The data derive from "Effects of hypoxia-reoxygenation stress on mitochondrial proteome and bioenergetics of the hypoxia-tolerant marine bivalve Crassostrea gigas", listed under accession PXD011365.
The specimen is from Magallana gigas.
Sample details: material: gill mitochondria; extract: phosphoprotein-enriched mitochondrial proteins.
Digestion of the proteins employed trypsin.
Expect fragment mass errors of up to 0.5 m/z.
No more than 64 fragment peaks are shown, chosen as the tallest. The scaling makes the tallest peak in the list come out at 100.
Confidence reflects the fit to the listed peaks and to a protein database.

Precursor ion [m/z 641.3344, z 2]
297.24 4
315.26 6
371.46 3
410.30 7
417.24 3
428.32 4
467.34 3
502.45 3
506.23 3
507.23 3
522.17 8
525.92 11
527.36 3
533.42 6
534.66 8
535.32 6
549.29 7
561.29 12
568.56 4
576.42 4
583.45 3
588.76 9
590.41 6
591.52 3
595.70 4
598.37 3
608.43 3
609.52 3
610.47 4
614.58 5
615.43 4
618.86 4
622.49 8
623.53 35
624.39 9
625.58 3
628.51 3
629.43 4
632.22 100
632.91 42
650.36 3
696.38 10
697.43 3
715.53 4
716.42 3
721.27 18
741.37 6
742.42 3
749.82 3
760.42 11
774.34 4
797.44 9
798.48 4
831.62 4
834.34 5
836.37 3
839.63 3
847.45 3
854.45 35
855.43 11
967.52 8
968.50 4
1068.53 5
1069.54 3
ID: VNTLGTFNM[+15.9949]IR 0.99
Modifications: oxidation on M9; Formula: C55H92N16O17S; Calculated monoisotopic mass: 1280.6547 Da; Mass error: -0.4 ppm; Explained intensity: 47%; Backbone bonds with an ion: 7 of 10; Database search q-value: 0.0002; Measured neutral mass: 1280.654 Da
Assignments:
precursor-H2O++ 632.22
y7 854.45
y7 13C 855.43
y9-H2O++ 525.92
y5 696.38
y6 797.44
y9++ 534.66
y8 967.52
y4 549.29
b4-H2O 410.30
b3 315.26
y9 1068.53
b4 428.32
y8 13C 968.50
y6 13C 798.48
b3-H2O 297.24
y7-H2O 836.37
y9 13C 1069.54
b5-H2O 467.34
y5 13C 697.43
y3-H2O 417.24
b8 847.45